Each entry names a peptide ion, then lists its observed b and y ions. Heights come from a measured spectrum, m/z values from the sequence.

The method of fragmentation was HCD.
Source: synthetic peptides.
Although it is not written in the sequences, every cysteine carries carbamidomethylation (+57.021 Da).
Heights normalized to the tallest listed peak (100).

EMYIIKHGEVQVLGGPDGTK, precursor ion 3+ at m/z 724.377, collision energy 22
147.113	7	y1
261.090	22	b2
305.182	14	y3
424.154	14	b3
486.261	8	y10 2+
537.238	6	b4
551.273	9	b9 2+
574.283	19	y6
600.808	10	b10 2+
631.305	100	y7
650.322	5	b5
664.837	30	b11 2+
697.357	24	y14 2+
714.371	56	b12 2+
744.389	80	y8
761.405	30	y15 2+
770.913	42	b13 2+
799.424	5	b14 2+
817.947	23	y16 2+
843.457	43	y9
874.489	32	y17 2+
933.975	8	b17 2+
956.020	41	y18 2+
971.516	21	y10
1070.584	7	y11
1200.608	8	b10

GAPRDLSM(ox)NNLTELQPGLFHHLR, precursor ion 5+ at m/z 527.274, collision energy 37
129.066	15	b2
175.119	31	y1
213.135	5	y3 2+
281.664	14	y4 2+
288.203	17	y2
355.198	11	y5 2+
411.740	9	y6 2+
425.262	46	y3
440.251	27	y7 2+
488.777	100	y8 2+
497.247	9	b5
536.746	13	b10 2+
562.321	44	y4
593.288	10	b11 2+
610.331	10	b6
643.812	3	b12 2+
697.363	8	b7
709.389	37	y5
822.473	8	y6
844.398	8	b8
879.495	26	y7
976.548	30	y8
1072.484	5	b10

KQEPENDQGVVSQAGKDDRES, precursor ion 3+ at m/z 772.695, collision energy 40
106.050	5	y1
257.161	14	b2
386.203	31	b3
391.194	30	y3
421.188	9	b7 2+
439.204	9	y8 2+
506.221	100	y4
513.728	12	b9 2+
546.749	16	y10 2+
621.247	58	y5
806.364	31	y7
841.369	11	b7
877.401	42	y8
965.940	15	y18 2+
969.427	9	b8
1005.460	7	y9
1026.449	23	b9
1092.492	38	y10
1125.517	13	b10
1191.560	19	y11

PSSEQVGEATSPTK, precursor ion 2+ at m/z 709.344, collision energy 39
147.113	20	y1
185.092	36	b2
248.160	23	y2
272.124	16	b3
345.213	100	y3
401.167	24	b4
432.245	43	y4
529.225	30	b5
533.293	24	y5
604.330	27	y6
628.294	9	b6
733.373	9	y7
790.394	74	y8
814.358	6	b8
885.395	3	b9
889.463	35	y9
986.443	3	b10
1017.521	12	y10
1146.564	6	y11
1233.596	14	y12
1320.628	19	y13

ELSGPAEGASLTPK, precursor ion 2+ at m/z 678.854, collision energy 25
147.113	17	y1
243.134	43	b2
244.166	79	y2
330.166	14	b3
345.213	28	y3
387.187	8	b4
458.297	5	y4
485.764	94	y10 2+
514.275	45	y11 2+
545.329	16	y5
557.791	82	y12 2+
614.333	10	y13 2+
616.366	10	y6
673.388	100	y7
684.320	11	b7
802.430	51	y8
873.468	15	y9
970.520	57	y10
1027.542	36	y11
1113.542	7	b12
1114.574	67	y12

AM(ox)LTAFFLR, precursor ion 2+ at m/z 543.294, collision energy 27
175.119	7	y1
219.080	44	b2
288.203	2	y2
332.164	11	b3
433.212	4	b4
435.271	7	y3
504.249	1	b5
507.776	5	y8 2+
582.340	18	y4
653.377	29	y5
754.425	62	y6
867.509	100	y7

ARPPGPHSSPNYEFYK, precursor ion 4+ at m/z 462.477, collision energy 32
147.113	52	y1
228.146	14	b2
229.126	3	y3 2+
240.140	5	b5 2+
310.176	29	y2
325.198	3	b3
357.196	22	b7 2+
400.712	23	b8 2+
444.228	100	b9 2+
457.245	49	y3
479.272	8	b5
492.754	3	b10 2+
549.776	43	b11 2+
576.325	3	b6
586.287	17	y4
631.307	6	b12 2+
713.384	8	b7
749.350	11	y5
800.416	7	b8
810.378	3	y14 2+
887.448	7	b9
888.429	2	y15 2+

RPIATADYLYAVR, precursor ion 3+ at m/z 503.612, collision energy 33
175.119	14	y1
254.161	2	b2
254.648	3	y4 2+
270.169	1	b5 2+
274.187	7	y2
305.687	1	b6 2+
311.190	1	y5 2+
345.224	27	y3
363.201	4	b7 2+
367.245	4	b3
438.282	9	b4
444.732	1	b8 2+
501.274	1	b9 2+
508.288	100	y4
539.330	9	b5
610.367	8	b6
621.372	32	y5
725.394	86	b7
784.435	11	y6
888.457	42	b8
899.462	7	y7
970.499	2	y8
1001.541	9	b9

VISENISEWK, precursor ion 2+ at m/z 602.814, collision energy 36
147.113	13	y1
213.160	46	b2
300.192	6	b3
333.192	83	y2
429.234	1	b4
453.222	1	y7 2+
462.235	17	y3
543.277	2	b5
549.267	64	y4
662.351	15	y5
776.394	23	y6
905.436	11	y7
992.468	100	y8
1105.552	9	y9